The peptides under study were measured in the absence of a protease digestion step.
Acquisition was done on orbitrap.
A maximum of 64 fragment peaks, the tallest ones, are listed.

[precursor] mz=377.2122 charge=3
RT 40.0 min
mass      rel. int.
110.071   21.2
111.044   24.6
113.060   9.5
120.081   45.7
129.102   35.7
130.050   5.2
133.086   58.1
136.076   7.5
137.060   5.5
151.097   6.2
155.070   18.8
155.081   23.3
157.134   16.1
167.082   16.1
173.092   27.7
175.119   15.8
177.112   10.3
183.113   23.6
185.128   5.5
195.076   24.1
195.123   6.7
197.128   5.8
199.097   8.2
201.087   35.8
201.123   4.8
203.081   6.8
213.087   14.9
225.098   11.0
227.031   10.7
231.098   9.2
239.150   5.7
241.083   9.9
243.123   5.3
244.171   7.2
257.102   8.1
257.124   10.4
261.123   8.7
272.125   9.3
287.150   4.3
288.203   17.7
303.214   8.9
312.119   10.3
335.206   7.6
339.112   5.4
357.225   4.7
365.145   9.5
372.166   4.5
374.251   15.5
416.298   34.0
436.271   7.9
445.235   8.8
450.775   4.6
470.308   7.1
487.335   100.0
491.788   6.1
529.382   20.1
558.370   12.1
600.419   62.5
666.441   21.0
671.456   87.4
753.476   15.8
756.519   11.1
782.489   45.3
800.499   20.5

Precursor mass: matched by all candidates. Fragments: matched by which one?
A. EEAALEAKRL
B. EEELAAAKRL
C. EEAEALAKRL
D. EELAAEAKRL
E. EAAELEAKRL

C, namely EEAEALAKRL. For the b and y ions, the match counts are 6 for A, 6 for B, 8 for C, 5 for D and 6 for E.

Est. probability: 0.99
Peak identities: y4 487.335; y6 671.456; y5 600.419; y7-H2O 782.489; y3 416.298; y7 800.499; y2 288.203; b3-H2O 312.119; b2-H2O 241.083; internal AEA 272.125; a2 231.098; y8(2+) 436.271; y4(2+) 244.171; y4-NH3 470.308; y9-H2O(2+) 491.788